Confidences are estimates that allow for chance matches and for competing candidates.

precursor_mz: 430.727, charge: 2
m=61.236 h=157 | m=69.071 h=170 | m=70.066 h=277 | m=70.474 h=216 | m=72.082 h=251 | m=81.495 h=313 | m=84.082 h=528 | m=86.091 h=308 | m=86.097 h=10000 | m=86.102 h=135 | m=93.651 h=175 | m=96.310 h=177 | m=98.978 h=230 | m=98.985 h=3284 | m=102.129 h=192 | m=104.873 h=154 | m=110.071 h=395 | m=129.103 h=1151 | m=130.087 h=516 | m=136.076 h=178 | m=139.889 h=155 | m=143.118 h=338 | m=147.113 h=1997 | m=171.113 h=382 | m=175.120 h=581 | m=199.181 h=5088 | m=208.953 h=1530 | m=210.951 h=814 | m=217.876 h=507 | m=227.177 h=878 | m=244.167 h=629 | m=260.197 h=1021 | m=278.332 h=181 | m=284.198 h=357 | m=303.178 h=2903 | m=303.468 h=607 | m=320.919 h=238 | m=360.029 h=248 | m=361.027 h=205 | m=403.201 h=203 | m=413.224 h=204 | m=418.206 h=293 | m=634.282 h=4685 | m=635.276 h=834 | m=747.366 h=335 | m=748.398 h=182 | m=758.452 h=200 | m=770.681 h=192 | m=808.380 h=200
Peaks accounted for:
ion	m/z
y1 +R	175.120
y2 +Q	303.178
y3 +D	418.206
y5 +SE	634.282
y6 +I	747.366
b2 +LI	227.177
a2	199.181
Imm-L/I	86.097
Ranking:
  LISEDQR	strong
PTMs: none; Chemical formula: C35H61N11O14; Monoisotopic mass: 859.4399 Da; Matched intensity: 55%; Backbone bonds with an ion: 5 of 6; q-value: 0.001; Source protein: Protein farnesyltransferase/geranylgeranyltransferase type-1 subunit alpha (Fnta, Q9VR31); Species: Drosophila melanogaster; Neutral mass: 859.439 Da

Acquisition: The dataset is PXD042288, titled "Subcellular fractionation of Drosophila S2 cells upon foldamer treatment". Sample species: Drosophila melanogaster. Sample conditions: material: cultured cells; medium: Schneider's Drosophila medium; time: 48 h. The protein sample was treated with trypsin for digestion. The peptide ions were fragmented by HCD; the mass spectrometer was Q Exactive HF.